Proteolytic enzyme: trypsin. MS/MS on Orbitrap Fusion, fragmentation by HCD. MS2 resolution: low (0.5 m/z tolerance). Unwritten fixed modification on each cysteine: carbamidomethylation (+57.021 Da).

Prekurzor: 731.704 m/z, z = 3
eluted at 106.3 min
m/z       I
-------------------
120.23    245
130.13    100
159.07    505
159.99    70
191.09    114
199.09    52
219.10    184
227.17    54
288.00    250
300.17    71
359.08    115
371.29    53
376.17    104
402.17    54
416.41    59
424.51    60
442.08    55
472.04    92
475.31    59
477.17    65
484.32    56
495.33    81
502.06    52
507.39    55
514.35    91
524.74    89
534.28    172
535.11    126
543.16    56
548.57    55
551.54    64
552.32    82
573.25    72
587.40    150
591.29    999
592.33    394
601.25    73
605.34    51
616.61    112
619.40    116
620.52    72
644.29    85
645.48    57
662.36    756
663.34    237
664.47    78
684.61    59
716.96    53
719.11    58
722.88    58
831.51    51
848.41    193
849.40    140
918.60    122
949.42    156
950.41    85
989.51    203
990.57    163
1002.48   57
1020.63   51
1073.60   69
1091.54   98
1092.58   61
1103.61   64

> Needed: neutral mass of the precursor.
2192.090 Da [(m/z − 1.00728) × 3].

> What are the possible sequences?
FASAEILADAIAATWAGGTSNR
Match confidence: 99%
Not ruled out: nothing close

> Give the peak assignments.
159.07	imm W
191.09	a_2
219.10	b_2
359.08	y_3-NH3 or b_4-H2O
376.17	y_3
475.31	y_9(2+)
477.17	y_4
495.33	b_10(2+)
534.28	y_5
573.25	y_6-H2O
587.40	b_12(2+)
591.29	y_6
592.33	y_6 iso1
601.25	b_6-H2O
619.40	b_6
644.29	y_7-H2O
662.36	y_7
663.34	y_7 iso1
848.41	y_8
918.60	b_9
949.42	y_9
950.41	y_9 iso1
989.51	b_10
990.57	b_10 iso1
1002.48	y_10-H2O
1020.63	y_10
1091.54	y_11
1092.58	y_11 iso1

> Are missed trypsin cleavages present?
No missed sites.

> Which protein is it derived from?
7-carboxy-7-deazaguanine synthase (queE, A0A2N9AW08), residues 64 to 85.

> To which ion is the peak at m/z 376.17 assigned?
What appears at m/z 376.17 is y_3, namely the last 3 residues (SNR), charge 1+.

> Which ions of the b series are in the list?
b2, b6, b9, b10 and b12.